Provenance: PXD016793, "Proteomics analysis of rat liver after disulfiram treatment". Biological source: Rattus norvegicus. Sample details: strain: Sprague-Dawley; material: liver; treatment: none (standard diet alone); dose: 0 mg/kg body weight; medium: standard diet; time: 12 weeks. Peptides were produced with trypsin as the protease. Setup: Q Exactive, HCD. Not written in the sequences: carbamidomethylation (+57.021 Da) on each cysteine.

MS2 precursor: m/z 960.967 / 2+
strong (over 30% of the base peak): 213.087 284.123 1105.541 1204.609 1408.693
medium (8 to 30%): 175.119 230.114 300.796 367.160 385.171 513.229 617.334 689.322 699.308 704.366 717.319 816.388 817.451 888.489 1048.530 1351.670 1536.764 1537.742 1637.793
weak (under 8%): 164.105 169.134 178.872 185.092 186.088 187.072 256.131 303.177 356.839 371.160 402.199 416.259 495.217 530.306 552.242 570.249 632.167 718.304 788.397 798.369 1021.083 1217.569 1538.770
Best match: PDATQGFVGCALSSNIQR
Confidence: 99%
PTMs: only the fixed ones; Calculated monoisotopic mass: 1919.9160 Da; Explained intensity: 90%; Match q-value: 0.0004; Cleavage: one end was not made by the enzyme; Residues the ladder does not order: P1-D2
Matched peaks: {"y1": 175.12, "a2": 185.09, "int. QG": 186.09, "int. DA": 187.07, "b2": 213.09, "int. TQ": 230.11, "a3": 256.13, "b3": 284.12, "y2": 303.18, "b4-H2O": 367.16, "b4": 385.17, "int. LSSN": 402.20, "y3": 416.26, "b5-H2O": 495.22, "b5": 513.23, "y4": 530.31, "b6-H2O": 552.24, "b6": 570.25, "y5": 617.33, "a7": 689.32, "b7-H2O": 699.31, "y6": 704.37, "b7": 717.32, "a8": 788.40, "b8-H2O": 798.37, "b8": 816.39, "y7": 817.45, "y8": 888.49, "y9": 1048.53, "y10": 1105.54, "y11": 1204.61, "b12": 1217.57, "y12": 1351.67, "y13": 1408.69, "y14": 1536.76, "y15": 1637.79}